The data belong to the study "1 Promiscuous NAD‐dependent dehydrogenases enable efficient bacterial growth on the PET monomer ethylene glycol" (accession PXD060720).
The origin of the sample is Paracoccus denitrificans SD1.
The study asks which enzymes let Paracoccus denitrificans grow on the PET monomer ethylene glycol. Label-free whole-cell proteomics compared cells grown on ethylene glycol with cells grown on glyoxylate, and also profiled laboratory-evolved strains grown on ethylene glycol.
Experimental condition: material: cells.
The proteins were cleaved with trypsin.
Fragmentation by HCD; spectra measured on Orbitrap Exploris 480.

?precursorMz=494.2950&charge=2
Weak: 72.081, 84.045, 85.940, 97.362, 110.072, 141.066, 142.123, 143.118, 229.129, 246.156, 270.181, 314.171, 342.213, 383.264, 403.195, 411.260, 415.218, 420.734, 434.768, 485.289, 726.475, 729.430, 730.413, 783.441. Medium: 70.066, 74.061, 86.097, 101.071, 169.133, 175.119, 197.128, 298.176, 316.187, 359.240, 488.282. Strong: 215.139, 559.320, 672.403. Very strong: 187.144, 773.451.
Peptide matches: {"TLTIAELAR": "secure"}
Theoretical neutral mass: 986.5760 Da; Mass error: -0.6 ppm; Matched intensity: 88%; Bond coverage: 7 of 8; Source protein: UDP-3-O-acylglucosamine N-acyltransferase (lpxD, A1B1F2); Species: Paracoccus denitrificans; Precursor neutral mass: 986.575 Da
Peak assignments: 175.119: y1 | 246.156: y2 | 359.240: y3 | 488.282: y4 | 559.320: y5 | 672.403: y6 | 773.451: y7 | 215.139: b2 | 316.187: b3 | 229.129: y2-NH3 | 342.213: y3-NH3 | 434.768: y8-H2O^2 | 197.128: b2-H2O | 298.176: b3-H2O | 411.260: b4-H2O | 74.061: a1 | 187.144: a2 | 485.289: precursor-H2O^2 | 314.171: IAE internal | 415.218: TIAE internal | 84.045: immonium E-H2O | 86.097: immonium L/I